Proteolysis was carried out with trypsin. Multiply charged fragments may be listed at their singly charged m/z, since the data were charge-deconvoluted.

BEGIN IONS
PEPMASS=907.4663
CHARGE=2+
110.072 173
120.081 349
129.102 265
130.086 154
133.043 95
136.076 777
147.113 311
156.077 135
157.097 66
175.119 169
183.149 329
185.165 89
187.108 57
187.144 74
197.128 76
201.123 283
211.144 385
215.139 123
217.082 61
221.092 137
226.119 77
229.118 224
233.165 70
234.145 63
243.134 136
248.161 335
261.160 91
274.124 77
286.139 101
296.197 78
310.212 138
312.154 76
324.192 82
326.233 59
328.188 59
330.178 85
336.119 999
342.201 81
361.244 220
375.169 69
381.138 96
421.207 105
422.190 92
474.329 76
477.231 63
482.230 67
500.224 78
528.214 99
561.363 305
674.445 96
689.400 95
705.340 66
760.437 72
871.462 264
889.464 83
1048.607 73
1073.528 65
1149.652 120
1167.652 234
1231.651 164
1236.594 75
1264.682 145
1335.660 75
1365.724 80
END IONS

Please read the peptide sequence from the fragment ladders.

The precursor ion at m/z 907.4663 carries charge 2+, so its neutral mass is 1812.918 Da.

The y ions, taken from the C-terminus, build up from water plus a proton (19.018):
y1 147.113: +128.095 = K
y2 248.161: +101.048 = T
y3 361.244: +113.083 = L/I
y4 474.329: +113.085 = L/I
y5 561.363: +87.034 = S
y6 674.445: +113.082 = L/I
y? 1048.607: +374.162 = an open gap
y? 1149.652: +101.045 = T
y? 1264.682: +115.030 = D
y? 1365.724: +101.042 = T
From the last y ion to the intact peptide (MH+): 448.20 = an open gap

b series, read from the N-terminus, starting from a proton (1.007):
b2 221.092: +220.085 = a mass that would fit G + Y
b3 336.119: +115.027 = D

Between the cleavages of b 336.119 and y 1365.724, by the precursor mass: 113.09 = L/I

What the steps support is [220.085]DLTDT[374.162]LSLLTK; they leave the rest open. Any L could be I.

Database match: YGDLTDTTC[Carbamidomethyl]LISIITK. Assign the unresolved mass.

220.085 = YG (calculated 220.085)
374.162 = TC[Carbamidomethyl]L (calculated 374.162)
Peptide mass: 1812.918 Da (calculated).

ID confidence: 99%
Peak annotations: b3 336.119, immonium Y 136.076, y2 248.161, y1 147.113, y5 561.363, y1-H2O 129.102, y3 361.244, y1-NH3 130.086, y11 1264.682, b2 221.092, y10 1149.652, int(GDL) 286.139, y6 674.445, immonium C(cam) 133.043, y12 1365.724, y4 474.329, y9 1048.607, int(TC[Carbamidomethyl]L) 375.169